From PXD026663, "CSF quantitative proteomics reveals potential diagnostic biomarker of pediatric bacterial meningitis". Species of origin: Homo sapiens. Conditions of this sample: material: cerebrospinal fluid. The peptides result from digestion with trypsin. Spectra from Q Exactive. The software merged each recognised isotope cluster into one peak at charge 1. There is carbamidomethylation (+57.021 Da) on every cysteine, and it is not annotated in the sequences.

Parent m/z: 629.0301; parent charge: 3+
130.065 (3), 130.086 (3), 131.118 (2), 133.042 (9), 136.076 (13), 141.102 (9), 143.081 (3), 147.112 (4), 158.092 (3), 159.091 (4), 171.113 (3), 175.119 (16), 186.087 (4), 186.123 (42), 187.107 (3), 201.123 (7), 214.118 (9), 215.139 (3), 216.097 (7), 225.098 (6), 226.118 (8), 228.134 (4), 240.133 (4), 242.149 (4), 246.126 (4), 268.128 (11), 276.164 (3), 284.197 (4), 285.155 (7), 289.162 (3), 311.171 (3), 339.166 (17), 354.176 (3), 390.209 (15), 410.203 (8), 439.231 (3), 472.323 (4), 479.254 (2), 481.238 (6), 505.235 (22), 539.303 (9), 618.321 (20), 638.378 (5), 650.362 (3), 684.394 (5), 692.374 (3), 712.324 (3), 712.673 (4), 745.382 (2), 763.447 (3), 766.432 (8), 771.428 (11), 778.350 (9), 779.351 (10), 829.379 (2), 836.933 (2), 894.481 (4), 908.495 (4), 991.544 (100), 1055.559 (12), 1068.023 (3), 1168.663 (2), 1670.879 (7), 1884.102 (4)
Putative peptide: QGVAAALGLLPQQVHINR - 99%
Mods: none | Precursor mass error: -0.5 ppm | Protein's organism: Homo sapiens | Residues whose order the peaks leave open: Q1-G2, A4-L10, P11-Q12, H15-I16
Explained peaks:
130.065 3 unassigned
130.086 3 unassigned
131.118 2 unassigned
133.042 9 unassigned
136.076 13 unassigned
141.102 9 unassigned
143.081 3 internal AA
147.112 4 unassigned
158.092 3 a2+
159.091 4 unassigned
171.113 3 internal VA
175.119 16 y1+
186.087 4 b2+
186.123 42 unassigned
187.107 3 unassigned
201.123 7 unassigned
214.118 9 internal AAA
215.139 3 unassigned
216.097 7 unassigned
225.098 6 unassigned
226.118 8 internal PQ
228.134 4 internal QV
240.133 4 unassigned
242.149 4 internal VAA
246.126 4 unassigned
268.128 11 b3-NH3+
276.164 3 unassigned
284.197 4 internal LGL
285.155 7 b3+
289.162 3 y2+
311.171 3 unassigned
339.166 17 b4-NH3+
354.176 3 internal PQQ
390.209 15 unassigned
410.203 8 b5-NH3+
439.231 3 y7-NH3++
472.323 4 unassigned
479.254 2 unassigned
481.238 6 b6-NH3+
505.235 22 unassigned
539.303 9 y4+
618.321 20 unassigned
638.378 5 y5+
650.362 3 b8-H2O+
684.394 5 unassigned
692.374 3 unassigned
712.324 3 unassigned
712.673 4 unassigned
745.382 2 unassigned
763.447 3 b9-H2O+
766.432 8 y6+
771.428 11 unassigned
778.350 9 unassigned
779.351 10 unassigned
829.379 2 unassigned
836.933 2 unassigned
894.481 4 unassigned
908.495 4 unassigned
991.544 100 y8+
1055.559 12 unassigned
1068.023 3 unassigned
1168.663 2 unassigned
1670.879 7 unassigned
1884.102 4 unassigned